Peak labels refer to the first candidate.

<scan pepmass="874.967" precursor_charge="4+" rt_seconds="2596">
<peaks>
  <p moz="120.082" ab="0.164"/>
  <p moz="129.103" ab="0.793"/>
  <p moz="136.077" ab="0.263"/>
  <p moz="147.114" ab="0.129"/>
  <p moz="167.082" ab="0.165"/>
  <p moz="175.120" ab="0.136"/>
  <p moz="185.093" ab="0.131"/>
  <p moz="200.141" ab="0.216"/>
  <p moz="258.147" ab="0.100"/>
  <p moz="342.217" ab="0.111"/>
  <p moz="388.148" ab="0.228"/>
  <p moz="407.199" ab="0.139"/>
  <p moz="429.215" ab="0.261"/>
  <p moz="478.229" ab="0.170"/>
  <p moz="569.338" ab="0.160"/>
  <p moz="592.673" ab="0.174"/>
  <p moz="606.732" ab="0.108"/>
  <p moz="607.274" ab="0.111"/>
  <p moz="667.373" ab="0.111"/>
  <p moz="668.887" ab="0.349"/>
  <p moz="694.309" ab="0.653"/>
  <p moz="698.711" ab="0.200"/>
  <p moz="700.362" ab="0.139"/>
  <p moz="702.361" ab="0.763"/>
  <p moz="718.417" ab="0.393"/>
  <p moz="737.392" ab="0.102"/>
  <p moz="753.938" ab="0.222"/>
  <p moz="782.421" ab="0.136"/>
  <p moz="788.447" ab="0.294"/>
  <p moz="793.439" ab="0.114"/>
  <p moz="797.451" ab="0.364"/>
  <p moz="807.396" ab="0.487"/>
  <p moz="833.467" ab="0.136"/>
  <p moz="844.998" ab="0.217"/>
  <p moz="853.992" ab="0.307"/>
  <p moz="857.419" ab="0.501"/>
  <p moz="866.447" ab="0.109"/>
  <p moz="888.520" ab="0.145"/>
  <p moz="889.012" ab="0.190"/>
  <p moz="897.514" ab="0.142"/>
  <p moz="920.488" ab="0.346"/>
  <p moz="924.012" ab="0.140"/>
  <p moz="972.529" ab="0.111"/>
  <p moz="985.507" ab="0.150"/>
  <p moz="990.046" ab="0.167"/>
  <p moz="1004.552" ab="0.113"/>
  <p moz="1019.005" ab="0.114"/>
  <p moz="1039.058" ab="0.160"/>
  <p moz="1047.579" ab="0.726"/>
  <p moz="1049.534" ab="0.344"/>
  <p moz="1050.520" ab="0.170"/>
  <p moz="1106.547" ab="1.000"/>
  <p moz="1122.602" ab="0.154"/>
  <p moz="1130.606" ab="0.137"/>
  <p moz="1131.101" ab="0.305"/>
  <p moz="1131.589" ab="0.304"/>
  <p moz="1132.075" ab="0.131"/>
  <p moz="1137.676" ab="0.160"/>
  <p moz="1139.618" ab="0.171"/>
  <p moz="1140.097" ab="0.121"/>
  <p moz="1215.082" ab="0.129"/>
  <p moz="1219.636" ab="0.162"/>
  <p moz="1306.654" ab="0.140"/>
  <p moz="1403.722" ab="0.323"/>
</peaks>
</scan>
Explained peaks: y1 +K = 147.114, y3 +ME = 407.199, y4 +A = 478.229, y5 +E = 607.274, y6 +S = 694.309, y7 +I = 807.396, y8 +L = 920.488, y9 +E = 1049.534, y10 +G = 1106.547, y11 +I = 1219.636, y12 +S = 1306.654, y13 +P = 1403.722, y13^2 = 702.361, b4 = 342.217, b7 +PVE = 667.373, b12 = 1137.676, b12^2 = 569.338, b14^2 +AQ = 668.887, b15^2 +V = 718.417, b16^2 +A = 753.938, b17^2 +S = 797.451, b18^2 +I = 853.992, b19^2 +S = 897.514, b21^2 +AN = 990.046, b22^2 +D = 1047.579, b22^3 = 698.711, b24^2 +PS = 1139.618, y1-H2O = 129.103, y2-H2O = 258.147, b8-NH3 = 737.392, b17-H2O^2 = 788.447, b18-H2O^2 = 844.998, b19-H2O^2 = 888.520, b19-NH3^2 = 889.012, b20-H2O^2 = 924.012, b22-NH3^2 = 1039.058, b24-H2O^2 = 1130.606, b24-NH3^2 = 1131.101, internal PS-H2O = 167.082, internal PS = 185.093, internal AK = 200.141, internal SAND = 388.148
First choice: AAAKPVESKAAIAQVASISANDPSIGELISEAMEK, probability 0.99
Cleavages seen: 22 of 34 | Residues the ladder does not order: A1-K4, P5-E7, S8-I12, A13-Q14, A20-N21, M33-E34

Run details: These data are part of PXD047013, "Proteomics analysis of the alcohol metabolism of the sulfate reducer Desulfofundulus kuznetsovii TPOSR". organism=Desulfofundulus sp. TPOSR. Recorded for this sample: strain: TPOSR (DSM 110707); genome: GCF_011393055.1; material: cells; treatment: lactate (20 mM) as electron donor; time: mid-exponential phase. Proteolytic enzyme: trypsin. Precursors were fragmented using HCD; instrument: Orbitrap Exploris 480.